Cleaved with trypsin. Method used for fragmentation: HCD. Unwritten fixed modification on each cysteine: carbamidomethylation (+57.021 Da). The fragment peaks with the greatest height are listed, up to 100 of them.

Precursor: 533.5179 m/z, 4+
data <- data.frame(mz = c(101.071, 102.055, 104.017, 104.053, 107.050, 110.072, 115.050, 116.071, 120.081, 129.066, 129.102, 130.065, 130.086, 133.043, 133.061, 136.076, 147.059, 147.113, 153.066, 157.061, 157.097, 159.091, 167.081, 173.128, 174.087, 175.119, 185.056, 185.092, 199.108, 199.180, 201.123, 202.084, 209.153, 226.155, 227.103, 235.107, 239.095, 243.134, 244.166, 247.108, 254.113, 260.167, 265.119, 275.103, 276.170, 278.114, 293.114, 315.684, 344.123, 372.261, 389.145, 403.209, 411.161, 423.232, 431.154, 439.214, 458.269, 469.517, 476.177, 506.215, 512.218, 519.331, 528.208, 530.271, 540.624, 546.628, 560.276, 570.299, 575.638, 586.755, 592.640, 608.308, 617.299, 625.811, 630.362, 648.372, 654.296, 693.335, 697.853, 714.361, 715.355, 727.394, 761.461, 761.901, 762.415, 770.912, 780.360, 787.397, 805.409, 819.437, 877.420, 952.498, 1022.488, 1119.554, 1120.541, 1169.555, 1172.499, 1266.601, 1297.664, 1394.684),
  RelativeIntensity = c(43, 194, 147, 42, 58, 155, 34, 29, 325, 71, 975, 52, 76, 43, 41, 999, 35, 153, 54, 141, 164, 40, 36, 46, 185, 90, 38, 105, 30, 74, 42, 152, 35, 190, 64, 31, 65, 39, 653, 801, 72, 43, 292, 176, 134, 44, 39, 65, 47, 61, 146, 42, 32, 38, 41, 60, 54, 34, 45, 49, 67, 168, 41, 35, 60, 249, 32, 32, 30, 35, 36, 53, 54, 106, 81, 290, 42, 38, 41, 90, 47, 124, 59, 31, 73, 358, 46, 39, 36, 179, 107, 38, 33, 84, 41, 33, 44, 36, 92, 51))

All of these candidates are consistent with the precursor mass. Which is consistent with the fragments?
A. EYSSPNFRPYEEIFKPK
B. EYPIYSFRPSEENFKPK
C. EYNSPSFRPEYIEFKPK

The answer is C, EYNSPSFRPEYIEFKPK. b and y ions with a match: 8 for A, 7 for B and 13 for C.

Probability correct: 0.99
Peak labels:
ion	m/z
a1	102.055
Imm-F	120.081
y1-H2O	129.102
y1-NH3	130.086
Imm-Y	136.076
y1	147.113
int(SP-CO)	157.097
int(SP-H2O)	167.081
int(NS-CO)	174.087
int(SP)	185.092
int(PE-CO)	199.108
int(NS)	202.084
y2-H2O	226.155
int(PE)	227.103
int(SF)	235.107
int(IE)	243.134
y2	244.166
y4²⁺	260.167
a2	265.119
b2-H2O	275.103
int(FK)	276.170
int(YN)	278.114
b2	293.114
y5-H2O²⁺	315.684
y3	372.261
b3-H2O	389.145
b4-H2O	476.177
y4	519.331
int(FRPE)	530.271
y13³⁺	546.628
y14³⁺	575.638
y5-H2O	630.362
y5	648.372
int(PSFRPE)	714.361
y11²⁺	727.394
y6	761.461
y12-H2O²⁺	761.901
y12²⁺	770.912
y13²⁺	819.437